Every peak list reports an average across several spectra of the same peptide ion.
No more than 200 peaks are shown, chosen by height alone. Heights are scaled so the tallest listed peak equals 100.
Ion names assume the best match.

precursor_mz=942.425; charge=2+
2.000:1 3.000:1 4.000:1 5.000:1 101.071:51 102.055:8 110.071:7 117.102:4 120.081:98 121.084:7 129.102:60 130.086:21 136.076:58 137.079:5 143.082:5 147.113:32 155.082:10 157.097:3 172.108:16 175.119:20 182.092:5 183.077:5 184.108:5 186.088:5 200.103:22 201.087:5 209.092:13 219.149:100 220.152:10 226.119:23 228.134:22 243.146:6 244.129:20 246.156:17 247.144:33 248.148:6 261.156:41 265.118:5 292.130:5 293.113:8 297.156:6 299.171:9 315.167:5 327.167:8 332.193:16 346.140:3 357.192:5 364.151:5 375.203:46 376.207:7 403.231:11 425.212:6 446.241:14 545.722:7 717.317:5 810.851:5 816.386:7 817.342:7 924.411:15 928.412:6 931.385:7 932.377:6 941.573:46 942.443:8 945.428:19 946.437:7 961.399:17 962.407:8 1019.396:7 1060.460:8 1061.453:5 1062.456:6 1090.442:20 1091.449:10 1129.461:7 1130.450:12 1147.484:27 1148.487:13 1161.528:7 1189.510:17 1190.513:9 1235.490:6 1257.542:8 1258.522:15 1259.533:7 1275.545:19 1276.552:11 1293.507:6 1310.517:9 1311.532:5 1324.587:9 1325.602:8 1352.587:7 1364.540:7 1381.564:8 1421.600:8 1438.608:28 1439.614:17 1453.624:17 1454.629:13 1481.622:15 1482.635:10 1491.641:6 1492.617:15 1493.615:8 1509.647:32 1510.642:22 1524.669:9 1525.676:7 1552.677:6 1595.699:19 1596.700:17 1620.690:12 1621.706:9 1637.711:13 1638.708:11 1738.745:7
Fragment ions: 147.113 (y1 +K) | 261.156 (y2 +N) | 332.193 (y3 +A) | 403.231 (y4 +A) | 945.428 (y8) | 1060.460 (y9 +D) | 1147.484 (y10 +S) | 1275.545 (y11 +Q) | 1438.608 (y12 +Y) | 1509.647 (y13 +A) | 1637.711 (y14 +Q) | 247.144 (b2 +FV) | 375.203 (b3 +Q) | 446.241 (b4 +A) | 1090.442 (b9) | 1189.510 (b10 +V) | 1352.587 (b11 +Y) | 1481.622 (b12 +E) | 1552.677 (b13 +A) | 129.102 (y1-H2O) | 130.086 (y1-NH3) | 243.146 (y2-H2O) | 244.129 (y2-NH3) | 315.167 (y3-NH3) | 928.412 (y8-NH3) | 1130.450 (y10-NH3) | 1257.542 (y11-H2O) | 1258.522 (y11-NH3) | 1421.600 (y12-NH3) | 1491.641 (y13-H2O) | 1492.617 (y13-NH3) | 1620.690 (y14-NH3) | 810.851 (y14-NH3++) | 357.192 (b3-H2O) | 219.149 (a2) | 1062.456 (a9) | 1161.528 (a10) | 1324.587 (a11) | 1453.624 (a12) | 1524.669 (a13) | 143.082 (AA internal) | 172.108 (QA-CO internal) | 183.077 (EA-H2O internal) | 186.088 (AN internal) | 200.103 (QA internal) | 201.087 (EA internal) | 228.134 (VQ internal) | 265.118 (YE-CO internal) | 292.130 (YQ internal) | 293.113 (YE internal) | 299.171 (VQA internal) | 346.140 (YEA-H2O internal) | 364.151 (YEA internal) | 101.071 (Q immonium) | 102.055 (E immonium) | 120.081 (F immonium) | 136.076 (Y immonium) | 121.084 (F immonium 13C) | 137.079 (Y immonium 13C) | 220.152 (a2 13C) | 248.148 (b2 13C) | 376.207 (b3 13C) | 946.437 (y8 13C) | 1061.453 (y9 13C) | 1091.449 (b9 13C) | 1148.487 (y10 13C) | 1190.513 (b10 13C) | 1259.533 (y11-NH3 13C) | 1276.552 (y11 13C) | 1325.602 (a11 13C) | 1439.614 (y12 13C) | 1454.629 (a12 13C) | 1482.635 (b12 13C) | 1493.615 (y13-NH3 13C) | 1510.642 (y13 13C) | 1525.676 (a13 13C) | 1621.706 (y14-NH3 13C) | 1638.708 (y14 13C)
Candidate: FVQAYQSDEVYEAANK plus a sodium ion in place of a proton (+21.982 Da), site not determined
Confidence: 99%
Also possible: none close
Species: Escherichia coli

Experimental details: The sample comes from Escherichia coli. Fragmentation technique: HCD.